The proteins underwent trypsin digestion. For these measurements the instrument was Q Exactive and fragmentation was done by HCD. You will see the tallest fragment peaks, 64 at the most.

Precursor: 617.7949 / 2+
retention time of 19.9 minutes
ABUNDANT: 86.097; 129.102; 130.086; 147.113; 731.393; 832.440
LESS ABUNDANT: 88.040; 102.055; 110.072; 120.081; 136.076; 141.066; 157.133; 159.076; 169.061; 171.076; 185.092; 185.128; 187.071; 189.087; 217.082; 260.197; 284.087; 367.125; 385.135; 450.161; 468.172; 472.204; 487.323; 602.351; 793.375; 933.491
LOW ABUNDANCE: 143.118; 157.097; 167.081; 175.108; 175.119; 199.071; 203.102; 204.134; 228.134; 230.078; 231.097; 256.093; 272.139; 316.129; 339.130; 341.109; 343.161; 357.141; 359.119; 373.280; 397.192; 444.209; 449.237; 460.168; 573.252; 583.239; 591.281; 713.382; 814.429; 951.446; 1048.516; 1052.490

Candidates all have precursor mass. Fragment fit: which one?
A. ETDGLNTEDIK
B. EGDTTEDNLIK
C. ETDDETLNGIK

Pick B, EGDTTEDNLIK. Matched b and y ions by option: 4 for A, 10 for B and 3 for C.

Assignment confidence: near certain, 99%
Fragment matches: 86.097 (imm L/I), 88.040 (imm D), 102.055 (a1), 129.102 (y1-H2O), 130.086 (y1-NH3), 147.113 (y1), 159.076 (a2), 169.061 (b2-H2O), 175.108 (TT-CO internal), 185.092 (TT-H2O internal), 187.071 (b2), 189.087 (DT-CO internal), 199.071 (DT-H2O internal), 203.102 (TT internal), 217.082 (DT internal), 228.134 (NL internal), 230.078 (DN internal), 231.097 (TE internal), 260.197 (y2), 284.087 (b3-H2O), 341.109 (EDN-H2O internal), 343.161 (DNL internal), 359.119 (EDN internal), 373.280 (y3), 385.135 (b4-H2O), 460.168 (TEDN internal), 472.204 (EDNL internal), 487.323 (y4), 602.351 (y5), 713.382 (y6-H2O), 731.393 (y6), 814.429 (y7-H2O), 832.440 (y7), 933.491 (y8), 1048.516 (y9)